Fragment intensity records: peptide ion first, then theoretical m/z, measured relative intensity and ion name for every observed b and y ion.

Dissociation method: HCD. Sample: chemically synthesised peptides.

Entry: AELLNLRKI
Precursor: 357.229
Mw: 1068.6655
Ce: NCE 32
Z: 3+
masses: [643.425,756.509,529.382,378.758,201.087,416.298,322.216,260.197,654.382,435.300,132.102,314.171,869.593,265.195]
heights: [1.00,0.52,0.24,0.16,0.14,0.12,0.12,0.07,0.06,0.05,0.03,0.01,0.01,0.01]
assignment: ["y5","y6","y4","y6^2+","b2","y3","y5^2+","y2","b6","y7^2+","y1","b3","y7","y4^2+"]

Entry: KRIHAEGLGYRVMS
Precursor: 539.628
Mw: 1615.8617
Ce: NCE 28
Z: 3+
masses: [712.345,453.269,368.217,882.450,303.695,396.727,756.417,106.050,655.323,268.177,535.346,825.429,1011.493,481.780,690.897,492.260,641.362,1082.530,744.891,413.218]
heights: [1.00,0.92,0.89,0.55,0.35,0.33,0.25,0.25,0.18,0.18,0.17,0.17,0.16,0.11,0.09,0.08,0.08,0.07,0.06,0.06]
assignment: ["y6","b8^2+","b6^2+","y8","b5^2+","b7^2+","b13^2+","y1","y5","b4^2+","b4","y7","y9","b9^2+","b12^2+","y4","b11^2+","y10","y13^2+","y7^2+"]

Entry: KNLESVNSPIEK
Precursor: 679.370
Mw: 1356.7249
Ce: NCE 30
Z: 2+
masses: [873.468,1229.637,1115.594,147.113,486.292,1002.510,671.372,276.155,687.367,872.447,573.324,1082.584,786.436,485.272,243.145,356.229,1211.627,785.415,436.727,572.304]
heights: [1.00,0.78,0.72,0.70,0.66,0.62,0.54,0.48,0.43,0.34,0.32,0.30,0.30,0.25,0.24,0.22,0.22,0.16,0.14,0.10]
assignment: ["y8","y11","y10","y1","y4","y9","b6","y2","y6","b8","y5","b10","y7","b4","b2","b3","b11","b7","b8^2+","b5"]

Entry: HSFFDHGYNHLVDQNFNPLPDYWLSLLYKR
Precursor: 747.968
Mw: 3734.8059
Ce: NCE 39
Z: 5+
masses: [779.477,225.098,621.757,892.561,175.119,1453.784,727.396,634.262,466.277,579.361,1078.641,678.299,785.347,553.228,523.901,692.445,1241.704,906.398,372.167,1105.449,303.214,1356.731,566.587,414.841,849.376,386.164,452.535,621.356,519.235,604.601,414.675,771.321,991.406,1355.592,783.938,390.242,539.824,485.558,496.206,832.464,979.932,1566.868,828.342,485.266,331.140,1036.953,346.726,446.784,290.184,1663.921]
heights: [1.00,0.83,0.80,0.68,0.63,0.54,0.49,0.45,0.41,0.40,0.37,0.33,0.33,0.31,0.29,0.27,0.25,0.20,0.20,0.20,0.18,0.17,0.14,0.14,0.13,0.11,0.11,0.10,0.10,0.09,0.09,0.08,0.07,0.06,0.05,0.05,0.05,0.04,0.04,0.04,0.04,0.04,0.04,0.04,0.03,0.03,0.03,0.03,0.02,0.02]
assignment: ["y6","b2","b10^2+","y7","y1","y11","y11^2+","b5","y3","y4","y8","b11^2+","b13^2+","b9^2+","b13^3+","y5","y9","b15^2+","b3","b9","y2","y10","b14^3+","b10^3+","b14^2+","b6^2+","b11^3+","y9^2+","b4","b15^3+","b7^2+","b6","b8","b11","y12^2+","y6^2+","y8^2+","b12^3+","b8^2+","y13^2+","b16^2+","y12","b7","y11^3+","b8^3+","b17^2+","y5^2+","y7^2+","y4^2+","y13"]

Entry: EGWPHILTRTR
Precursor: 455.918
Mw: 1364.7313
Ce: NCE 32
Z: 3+
masses: [497.301,448.775,380.245,618.852,323.703,175.119,646.399,759.484,590.341,533.315,276.167,267.161,187.071,373.151,896.542,596.317,432.268,545.793]
heights: [1.00,0.36,0.17,0.07,0.06,0.06,0.04,0.04,0.04,0.02,0.01,0.01,0.01,0.01,0.01,0.01,0.01,0.01]
assignment: ["y8^2+","y7^2+","y6^2+","y10^2+","y5^2+","y1","y5","y6","y9^2+","y4","y2","y4^2+","b2","b3","y7","b10^2+","y3","b9^2+"]

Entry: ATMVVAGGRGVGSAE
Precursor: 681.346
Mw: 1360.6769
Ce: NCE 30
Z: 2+
masses: [860.422,959.490,789.385,403.201,304.133,1058.559,732.363,219.098,999.540,502.269,148.060,173.092,1189.599,363.151,843.451,1056.562,1143.594,573.307,675.342,480.249,306.130,900.472,1214.631,519.241,528.785,572.301,529.783,462.219,430.715,630.328,595.303,500.274]
heights: [1.00,0.81,0.73,0.42,0.23,0.18,0.13,0.12,0.11,0.11,0.10,0.07,0.05,0.05,0.05,0.04,0.04,0.04,0.03,0.02,0.02,0.02,0.02,0.02,0.01,0.01,0.01,0.01,0.01,0.01,0.01,0.01]
assignment: ["y10","y11","y9","b4","b3","y12","y8","y2","b11","b5","y1","b2","y13","y4","b9","b12","b13","b6","y7","y11^2+","y3","b10","b14","y6","b12^2+","b13^2+","y12^2+","y5","y10^2+","b7","y13^2+","b11^2+"]

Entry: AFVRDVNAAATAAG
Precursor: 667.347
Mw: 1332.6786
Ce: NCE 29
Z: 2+
masses: [472.751,437.233,873.458,1015.532,944.495,508.270,558.793,802.421,401.714,1116.580,147.076,218.114,688.378,319.161,1187.617,594.312,219.113,474.282,589.309,390.198,629.831,532.273,1115.580,318.181,461.235,558.294]
heights: [1.00,0.92,0.52,0.48,0.47,0.38,0.34,0.21,0.17,0.16,0.15,0.10,0.09,0.09,0.07,0.07,0.05,0.03,0.03,0.03,0.02,0.01,0.01,0.01,0.01,0.01]
assignment: ["b9^2+","b8^2+","b8","b10","b9","b10^2+","b11^2+","b7","b7^2+","b11","y2","y3","b6","y4","b12","b12^2+","b2","b4","b5","y5","b13^2+","y7","y12","b3","y6","y12^2+"]

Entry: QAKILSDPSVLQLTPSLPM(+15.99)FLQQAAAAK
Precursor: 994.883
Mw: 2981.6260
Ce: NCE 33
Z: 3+
masses: [1191.619,1488.788,596.313,1039.578,744.898,947.531,520.293,756.425,280.164,1152.662,441.282,360.224,470.759,559.320,640.864,218.150,940.510,687.378,147.113,1280.721,554.366,1589.836,431.261,800.462,1494.853,1393.805,576.835,747.930,200.103]
heights: [1.00,0.99,0.81,0.41,0.38,0.36,0.33,0.31,0.30,0.28,0.25,0.22,0.21,0.21,0.20,0.20,0.20,0.19,0.17,0.17,0.17,0.16,0.15,0.14,0.14,0.13,0.12,0.12,0.09]
assignment: ["y11","y14","y11^2+","b10","y14^2+","y9","b10^2+","b7","y6^2+","b11","b4","y4","b9^2+","y6","b12^2+","y2","b9","y7","y1","b12","b5","y15","y5","y8","b14","b13","b11^2+","b14^2+","b2"]

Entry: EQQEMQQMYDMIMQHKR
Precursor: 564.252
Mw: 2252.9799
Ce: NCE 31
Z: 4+
masses: [611.297,699.372,529.765,676.817,472.252,515.210,258.108,568.331,812.456,175.119,440.273,646.250,1058.523,943.496,740.846,303.214,406.732,350.190,386.167,902.367,774.309,1221.587,407.867]
heights: [1.00,0.70,0.56,0.51,0.41,0.40,0.35,0.29,0.26,0.24,0.20,0.19,0.16,0.16,0.15,0.13,0.11,0.09,0.08,0.08,0.08,0.07,0.02]
assignment: ["y9^2+","y5","y8^2+","y10^2+","y7^2+","b4","b2","y4","y6","y1","y3","b5","y8","y7","y11^2+","y2","y6^2+","y5^2+","b3","b7","b6","y9","y9^3+"]

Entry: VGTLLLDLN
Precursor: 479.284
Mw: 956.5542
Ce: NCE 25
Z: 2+
masses: [133.061,712.424,246.145,825.508,371.229,157.097]
heights: [1.00,0.36,0.35,0.31,0.06,0.05]
assignment: ["y1","b7","y2","b8","b4","b2"]

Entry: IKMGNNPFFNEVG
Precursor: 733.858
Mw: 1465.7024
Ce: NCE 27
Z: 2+
masses: [646.808,1292.609,1049.524,658.334,175.108,902.455,242.186,582.287,809.383,1163.567,696.342,1225.531,565.262,544.291,418.193,304.150,525.266,373.227,755.387,1353.626,677.316,451.731,1094.490,430.248]
heights: [1.00,0.44,0.33,0.31,0.27,0.24,0.22,0.21,0.19,0.19,0.17,0.08,0.07,0.07,0.06,0.05,0.05,0.04,0.04,0.02,0.02,0.01,0.01,0.01]
assignment: ["b11^2+","b11","b9","b6","y2","b8","b2","b10^2+","y7","b10","b12^2+","y11","y5","b5","y4","y3","b9^2+","b3","b7","y12","y12^2+","b8^2+","y10","b4"]

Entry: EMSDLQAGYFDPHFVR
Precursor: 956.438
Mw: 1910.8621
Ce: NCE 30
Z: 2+
masses: [655.367,1137.548,1208.585,175.119,917.463,1336.643,463.149,770.394,1080.526,421.256,261.090,274.187,576.233]
heights: [1.00,0.26,0.25,0.10,0.09,0.08,0.08,0.07,0.07,0.05,0.04,0.03,0.03]
assignment: ["y5","y9","y10","y1","y7","y11","b4","y6","y8","y3","b2","y2","b5"]

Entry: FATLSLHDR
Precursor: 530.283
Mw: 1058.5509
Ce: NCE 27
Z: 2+
masses: [627.321,421.230,841.453,219.113,740.405,320.160,456.749,540.289,427.205,912.490,175.119,370.706,290.146,314.164,885.446,520.277,770.420,433.245,633.361]
heights: [1.00,0.78,0.78,0.45,0.44,0.32,0.30,0.26,0.24,0.15,0.13,0.12,0.10,0.07,0.04,0.02,0.02,0.02,0.01]
assignment: ["y5","y7^2+","y7","b2","y6","b3","y8^2+","y4","y3","y8","y1","y6^2+","y2","y5^2+","b8","b5","b7","b4","b6"]

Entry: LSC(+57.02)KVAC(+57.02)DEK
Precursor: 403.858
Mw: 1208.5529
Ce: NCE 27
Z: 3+
masses: [548.742,505.226,276.155,721.319,622.250,849.413,551.213,201.123,147.113,425.210,391.182,467.710]
heights: [1.00,0.30,0.24,0.24,0.22,0.15,0.10,0.10,0.10,0.08,0.03,0.03]
assignment: ["y9^2+","y8^2+","y2","y6","y5","y7","y4","b2","y1","y7^2+","y3","b8^2+"]